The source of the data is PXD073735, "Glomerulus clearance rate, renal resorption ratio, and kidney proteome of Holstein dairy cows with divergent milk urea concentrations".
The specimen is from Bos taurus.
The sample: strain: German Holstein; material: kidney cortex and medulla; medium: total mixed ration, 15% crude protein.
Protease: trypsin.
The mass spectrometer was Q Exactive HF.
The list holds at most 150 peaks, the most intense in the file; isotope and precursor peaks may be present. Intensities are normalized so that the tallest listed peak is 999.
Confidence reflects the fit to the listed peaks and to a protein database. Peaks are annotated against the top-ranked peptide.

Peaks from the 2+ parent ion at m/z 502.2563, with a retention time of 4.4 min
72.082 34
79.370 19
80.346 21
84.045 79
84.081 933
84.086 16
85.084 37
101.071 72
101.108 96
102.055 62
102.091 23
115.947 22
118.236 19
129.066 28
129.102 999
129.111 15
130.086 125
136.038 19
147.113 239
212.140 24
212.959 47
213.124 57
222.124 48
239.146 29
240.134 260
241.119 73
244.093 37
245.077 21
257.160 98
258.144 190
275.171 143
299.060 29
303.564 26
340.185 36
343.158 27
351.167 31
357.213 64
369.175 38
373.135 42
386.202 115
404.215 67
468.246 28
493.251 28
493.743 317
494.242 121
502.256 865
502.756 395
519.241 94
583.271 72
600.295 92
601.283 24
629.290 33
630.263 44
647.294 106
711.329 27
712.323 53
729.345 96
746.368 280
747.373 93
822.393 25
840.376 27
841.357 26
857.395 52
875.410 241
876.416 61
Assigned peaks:
Imm-V	72.082
Imm-E-H2O	84.045
Imm-K-NH3	84.081
Imm-K-NH3 isotope	85.084
Imm-Q	101.071
a1	101.108
Imm-E	102.055
y1-H2O	129.102
y1-NH3	130.086
y1	147.113
b2-H2O	240.134
b2-NH3	241.119
internal QD	244.093
internal DE	245.077
y2-H2O	257.160
b2	258.144
y2	275.171
b3-NH3	340.185
internal VQD	343.158
b3	357.213
internal QDE	373.135
y3-H2O	386.202
y3	404.215
b4-NH3	468.246
p-H2O 2+	493.251
p-NH3 2+	493.743
p-NH3 2+ isotope	494.242
p 2+	502.256
p 2+ isotope	502.756
y4	519.241
b5-NH3	583.271
b5	600.295
y5-H2O	629.290
y5	647.294
b6-H2O	711.329
b6	729.345
y6	746.368
y6 isotope	747.373
b7-NH3	840.376
b7	857.395
y7	875.410
y7 isotope	876.416
Best match: KEVQDEQK - 99%
Modifications: none | Calculated mass: 1002.4982 Da | Error: -0.1 ppm | Cleavages seen: 7 of 7 | Source protein: NAD(P)H dehydrogenase [quinone] 1 (NQO1, A0AAA9TJ11) | Organism: Bos taurus | Measured neutral mass: 1002.498 Da | Residues whose order the peaks leave open: none